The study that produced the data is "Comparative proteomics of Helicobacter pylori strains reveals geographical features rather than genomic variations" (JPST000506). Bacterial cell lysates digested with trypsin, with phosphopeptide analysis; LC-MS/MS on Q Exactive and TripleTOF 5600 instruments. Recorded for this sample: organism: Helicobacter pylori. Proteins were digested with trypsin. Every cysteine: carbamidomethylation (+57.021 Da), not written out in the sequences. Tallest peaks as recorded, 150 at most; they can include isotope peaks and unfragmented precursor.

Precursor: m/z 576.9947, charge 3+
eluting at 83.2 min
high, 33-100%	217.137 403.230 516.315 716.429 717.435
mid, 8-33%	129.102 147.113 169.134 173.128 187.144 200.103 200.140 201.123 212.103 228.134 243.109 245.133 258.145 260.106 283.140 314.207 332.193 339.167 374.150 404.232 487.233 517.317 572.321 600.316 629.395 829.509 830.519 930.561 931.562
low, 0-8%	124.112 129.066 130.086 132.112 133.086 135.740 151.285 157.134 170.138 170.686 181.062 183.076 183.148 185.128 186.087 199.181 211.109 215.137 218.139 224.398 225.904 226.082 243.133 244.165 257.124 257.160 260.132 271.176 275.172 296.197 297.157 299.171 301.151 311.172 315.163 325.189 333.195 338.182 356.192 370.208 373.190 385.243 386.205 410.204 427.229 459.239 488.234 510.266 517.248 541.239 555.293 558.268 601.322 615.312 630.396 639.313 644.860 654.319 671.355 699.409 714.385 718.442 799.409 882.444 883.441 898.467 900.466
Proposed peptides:
- IMQNIAQTISLIAGQK, 0.99
Elemental formula: C75H133N21O23S
Monoisotopic mass: 1727.9604 Da
Share of listed intensity explained: 84%
Source protein: Large ribosomal subunit protein uL5 (rplE, P56033)
Protein's organism: Helicobacter pylori
Residues the ladder does not order: I1-M2
Peak assignments:
mz,ion
129.07,internal AG
129.10,y1-H2O+
130.09,y1-NH3+
147.11,y1+
157.13,internal IA-CO
173.13,internal IS-CO
185.13,internal IA
186.09,internal GQ
187.14,internal TI-CO
200.10,internal AQ
200.14,internal NI-CO
201.12,internal IS
215.14,internal TI
217.14,a2+
218.14,a2+ isotope
228.13,internal NI
243.11,internal QN
245.13,b2+
257.12,internal AGQ
257.16,y2-H2O+
258.15,y2-NH3+
260.11,internal MQ
275.17,y2+
283.14,internal AQT-H2O
296.20,internal ISL-H2O
299.17,internal NIA
301.15,internal AQT
314.21,internal ISL
315.16,y3-NH3+
332.19,y3+
333.20,y3+ isotope
356.19,internal QNI
370.21,internal IAGQ
373.19,b3+
374.15,internal MQN
385.24,internal SLIA
386.21,y4-NH3+
403.23,y4+
404.23,y4+ isotope
427.23,internal QNIA
459.24,a4+
487.23,b4+
488.23,b4+ isotope
516.32,y5+
517.32,y5+ isotope
572.32,a5+
600.32,b5+
601.32,b5+ isotope
629.40,y6+
630.40,y6+ isotope
671.36,b6+
699.41,y7-NH3+
716.43,y7+
717.44,y7+ isotope
718.44,y7+ 2nd isotope
799.41,b7+
829.51,y8+
830.52,y8+ isotope
882.44,b8-H2O+
883.44,b8-NH3+
900.47,b8+
930.56,y9+
931.56,y9+ isotope